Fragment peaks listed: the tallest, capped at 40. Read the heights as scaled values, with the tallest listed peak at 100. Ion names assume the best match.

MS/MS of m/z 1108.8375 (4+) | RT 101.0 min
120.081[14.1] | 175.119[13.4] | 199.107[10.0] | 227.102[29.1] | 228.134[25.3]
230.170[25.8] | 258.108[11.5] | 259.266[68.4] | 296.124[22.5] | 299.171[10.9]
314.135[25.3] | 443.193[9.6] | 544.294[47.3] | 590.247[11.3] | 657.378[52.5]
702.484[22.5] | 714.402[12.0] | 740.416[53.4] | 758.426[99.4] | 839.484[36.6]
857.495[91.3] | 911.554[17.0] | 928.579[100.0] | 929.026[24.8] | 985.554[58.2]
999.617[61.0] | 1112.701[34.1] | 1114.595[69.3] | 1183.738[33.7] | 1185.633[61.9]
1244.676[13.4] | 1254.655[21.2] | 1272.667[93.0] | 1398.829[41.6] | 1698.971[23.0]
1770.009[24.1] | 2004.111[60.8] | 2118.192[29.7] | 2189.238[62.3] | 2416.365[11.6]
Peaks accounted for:
  175.119 y1 +R
  702.484 y4 +AVK(+229.16)
  928.579 y6 +PE
  999.617 y7 +A
  1112.701 y8 +L
  1183.738 y9 +A
  1398.829 y11 +SQ
  1698.971 y15
  1770.009 y16 +A
  929.026 y17++ +S
  2004.111 y18 +F
  544.294 b3 +(+229.16)-GQE
  657.378 b4 +L
  758.426 b5 +T
  857.495 b6 +V
  985.554 b7 +Q
  1114.595 b8 +E
  1185.633 b9 +A
  1272.667 b10 +S
  911.554 y6-NH3
  740.416 b5-H2O
  839.484 b6-H2O
  1254.655 b10-H2O
  1244.676 a10
  199.107 internal PE-CO
  227.102 internal PE
  228.134 internal VQ
  258.108 internal QE
  296.124 internal SPE-H2O
  299.171 internal NIA
  314.135 internal SPE
  590.247 internal PESFE
  120.081 imm F
  230.170 cleaved tag
Peptide candidates:
#1 (+229.16)-GQELTVQEASPESFEGVNIALFSAGGSVSQALAPEAVK(+229.16)R, probability 99%
PTMs: a TMT 6/10/11-plex tag on the N-terminus and a TMT 6/10/11-plex tag on K38; Error: -2.7 ppm; Explained intensity: 87%; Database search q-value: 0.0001; Precursor neutral mass: 4431.321 Da

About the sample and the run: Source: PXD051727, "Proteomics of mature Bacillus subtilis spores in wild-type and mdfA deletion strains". The sample was taken from Bacillus subtilis PY79. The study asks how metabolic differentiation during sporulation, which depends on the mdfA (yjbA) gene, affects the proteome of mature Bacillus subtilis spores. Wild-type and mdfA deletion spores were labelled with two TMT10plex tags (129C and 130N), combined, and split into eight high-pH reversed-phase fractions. Sample conditions: strain: PY79; material: mature spores; extract: high pH reversed-phase peptide fraction; fraction: 5. Digested with trypsin. Data were collected on Orbitrap Fusion.